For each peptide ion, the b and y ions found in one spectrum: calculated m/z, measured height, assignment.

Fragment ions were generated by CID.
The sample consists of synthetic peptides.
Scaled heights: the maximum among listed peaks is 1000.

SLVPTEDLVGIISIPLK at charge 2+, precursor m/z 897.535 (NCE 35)
260.197, 1 y(2);
300.192, 16 b(3);
357.250, 169 y(3);
397.245, 2 b(4);
470.315, 82 y(9)^2;
470.334, 82 y(4);
498.292, 2 b(5);
557.366, 84 y(5);
584.371, 1 y(11)^2;
627.335, 17 b(6);
670.450, 131 y(6);
699.416, 1 y(13)^2;
742.362, 5 b(7);
747.943, 1000 y(14)^2;
783.534, 34 y(7);
797.477, 160 y(15)^2;
840.555, 197 y(8);
855.446, 24 b(8);
939.624, 69 y(9);
954.514, 55 b(9);
1011.536, 17 b(10);
1052.708, 26 y(10);
1124.620, 69 b(11);
1167.735, 45 y(11);
1237.704, 60 b(12);
1296.777, 18 y(12);
1324.736, 67 b(13);
1397.825, 9 y(13);
1437.820, 68 b(14);
1494.878, 191 y(14);
1534.873, 1 b(15);
1593.946, 5 y(15);
1647.957, 6 b(16)

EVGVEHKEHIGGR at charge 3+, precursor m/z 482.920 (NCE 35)
175.119, 60 y(1);
201.627, 159 y(4)^2;
229.118, 93 b(2);
232.140, 15 y(2);
270.156, 243 y(5)^2;
286.140, 33 b(3);
289.162, 382 y(3);
326.158, 15 b(6)^2;
334.677, 74 y(6)^2;
385.208, 39 b(4);
390.206, 28 b(7)^2;
398.725, 205 y(7)^2;
402.246, 307 y(4);
454.727, 125 b(8)^2;
467.254, 690 y(8)^2;
514.251, 484 b(5);
523.257, 448 b(9)^2;
531.776, 543 y(9)^2;
539.305, 217 y(5);
579.799, 97 b(10)^2;
581.310, 78 y(10)^2;
608.309, 58 b(11)^2;
609.821, 1000 y(11)^2;
636.820, 74 b(12)^2;
651.310, 39 b(6);
659.355, 25 y(12)^2;
668.347, 60 y(6);
779.405, 12 b(7);
796.442, 20 y(7);
908.447, 2 b(8);
933.501, 3 y(8);
1045.506, 2 b(9);
1062.544, 2 y(9)

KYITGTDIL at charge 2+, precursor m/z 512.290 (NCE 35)
245.186, 48 y(2);
282.163, 1 b(5)^2;
292.166, 17 b(2);
332.687, 2 b(6)^2;
360.213, 49 y(3);
390.200, 59 b(7)^2;
405.250, 333 b(3);
446.742, 463 b(8)^2;
461.261, 15 y(4);
506.297, 74 b(4);
518.282, 9 y(5);
563.319, 18 b(5);
619.330, 313 y(6);
664.366, 137 b(6);
732.414, 24 y(7);
779.393, 439 b(7);
892.477, 1000 b(8);
895.477, 1 y(8)

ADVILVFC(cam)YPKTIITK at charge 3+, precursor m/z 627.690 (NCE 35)
187.071, 7 b(2);
248.160, 3 y(2);
286.140, 96 b(3);
288.192, 10 y(5)^2;
352.239, 4 y(6)^2;
361.245, 7 y(3);
399.224, 139 b(4);
474.329, 7 y(4);
482.297, 47 y(8)^2;
512.308, 160 b(5);
562.313, 130 y(9)^2;
575.376, 15 y(5);
611.376, 169 b(6);
653.847, 8 b(11)^2;
685.381, 688 y(11)^2;
703.471, 11 y(6);
704.371, 11 b(12)^2;
741.923, 1000 y(12)^2;
758.445, 38 b(7);
760.913, 17 b(13)^2;
798.465, 601 y(13)^2;
800.524, 39 y(7);
847.999, 234 y(14)^2;
867.979, 12 b(15)^2;
905.513, 13 y(15)^2;
918.475, 15 b(8);
963.587, 17 y(8);
1081.539, 3 b(9);
1123.618, 4 y(9);
1369.755, 1 y(11)

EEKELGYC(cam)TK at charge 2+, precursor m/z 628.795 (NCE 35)
248.160, 105 y(2);
259.092, 17 b(2);
315.161, 3 b(5)^2;
343.671, 4 b(6)^2;
371.184, 35 y(6)^2;
387.187, 41 b(3);
408.191, 392 y(3);
425.203, 3 b(7)^2;
435.705, 10 y(7)^2;
499.752, 829 y(8)^2;
505.218, 3 b(8)^2;
516.230, 116 b(4);
555.742, 141 b(9)^2;
564.274, 275 y(9)^2;
571.254, 188 y(4);
628.276, 41 y(5);
629.314, 19 b(5);
686.336, 17 b(6);
741.360, 1000 y(6);
849.399, 36 b(7);
870.403, 700 y(7);
998.498, 107 y(8);
1009.430, 25 b(8);
1110.477, 68 b(9);
1127.540, 2 y(9)

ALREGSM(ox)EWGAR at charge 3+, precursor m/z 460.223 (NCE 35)
152.092, 2 y(3)^2;
171.118, 27 b(3)^2;
175.119, 92 y(1);
185.128, 100 b(2);
245.132, 158 y(4)^2;
246.156, 89 y(2);
264.150, 6 b(5)^2;
303.178, 1000 y(3);
307.666, 23 b(6)^2;
341.230, 109 b(3);
381.184, 384 b(7)^2;
383.171, 258 y(6)^2;
426.687, 122 y(7)^2;
445.705, 769 b(8)^2;
455.198, 23 y(8)^2;
470.272, 57 b(4);
489.257, 801 y(4);
519.719, 104 y(9)^2;
527.294, 98 b(5);
538.745, 680 b(9)^2;
567.256, 312 b(10)^2;
597.770, 722 y(10)^2;
602.774, 200 b(11)^2;
614.326, 171 b(6);
618.299, 619 y(5);
654.312, 82 y(11)^2;
761.361, 121 b(7);
765.335, 22 y(6);
890.404, 140 b(8)

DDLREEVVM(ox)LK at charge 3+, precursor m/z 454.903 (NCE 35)
147.113, 13 y(1);
204.120, 10 y(3)^2;
231.061, 262 b(2);
250.627, 28 b(4)^2;
253.654, 87 y(4)^2;
260.197, 50 y(2);
303.188, 119 y(5)^2;
315.148, 19 b(5)^2;
344.145, 38 b(3);
367.709, 17 y(6)^2;
379.669, 266 b(6)^2;
407.232, 189 y(3);
429.204, 392 b(7)^2;
432.231, 95 y(7)^2;
478.738, 37 b(8)^2;
500.246, 47 b(4);
506.301, 705 y(4);
510.281, 361 y(8)^2;
552.255, 34 b(9)^2;
566.823, 1000 y(9)^2;
605.369, 257 y(5);
608.798, 66 b(10)^2;
624.337, 52 y(10)^2;
629.289, 61 b(5);
734.412, 22 y(6);
758.332, 143 b(6);
857.400, 49 b(7);
863.454, 11 y(7);
956.468, 1 b(8);
1103.504, 5 b(9)

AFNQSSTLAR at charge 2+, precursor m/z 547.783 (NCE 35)
175.119, 89 y(1);
219.113, 184 b(2);
246.156, 202 y(2);
274.164, 4 y(5)^2;
317.680, 5 y(6)^2;
333.156, 103 b(3);
359.240, 258 y(3);
381.709, 9 y(7)^2;
438.730, 1000 y(8)^2;
460.288, 299 y(4);
461.214, 269 b(4);
512.265, 204 y(9)^2;
547.320, 1 y(5);
548.246, 3 b(5);
634.352, 725 y(6);
635.278, 191 b(6);
736.326, 66 b(7);
762.410, 361 y(7);
849.410, 167 b(8);
876.453, 603 y(8);
920.447, 90 b(9);
1023.522, 1 y(9)

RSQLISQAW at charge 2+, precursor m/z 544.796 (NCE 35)
205.097, 457 y(1);
243.145, 18 b(4)^2;
244.140, 46 b(2);
276.134, 459 y(2);
299.687, 20 b(5)^2;
343.203, 65 b(6)^2;
372.199, 56 b(3);
404.193, 73 y(3);
407.233, 43 b(7)^2;
442.751, 470 b(8)^2;
485.283, 255 b(4);
491.225, 492 y(4);
598.367, 586 b(5);
604.309, 172 y(5);
685.399, 90 b(6);
717.393, 51 y(6);
813.458, 722 b(7);
845.452, 47 y(7);
884.495, 1000 b(8);
932.484, 14 y(8)

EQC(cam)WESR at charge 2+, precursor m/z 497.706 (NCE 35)
175.119, 89 y(1);
258.108, 44 b(2);
262.151, 677 y(2);
369.155, 458 y(5)^2;
391.194, 1000 y(3);
418.139, 16 b(3);
433.185, 26 y(6)^2;
577.273, 591 y(4);
604.218, 7 b(4);
733.261, 26 b(5);
737.304, 383 y(5);
820.293, 14 b(6);
865.362, 8 y(6)

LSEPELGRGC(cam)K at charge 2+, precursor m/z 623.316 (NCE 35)
201.123, 13 b(2);
289.147, 2 y(5)^2;
307.143, 9 y(2);
330.166, 13 b(3);
345.689, 27 y(6)^2;
364.165, 24 y(3);
410.211, 13 y(7)^2;
427.219, 6 b(4);
458.737, 1000 y(8)^2;
470.248, 4 b(9)^2;
520.266, 25 y(4);
523.258, 99 y(9)^2;
550.264, 12 b(10)^2;
556.261, 34 b(5);
566.774, 243 y(10)^2;
577.287, 191 y(5);
669.345, 16 b(6);
690.372, 181 y(6);
726.367, 5 b(7);
819.414, 56 y(7);
882.468, 37 b(8);
916.467, 579 y(8);
939.489, 13 b(9);
1045.510, 36 y(9);
1099.520, 39 b(10);
1132.542, 12 y(10)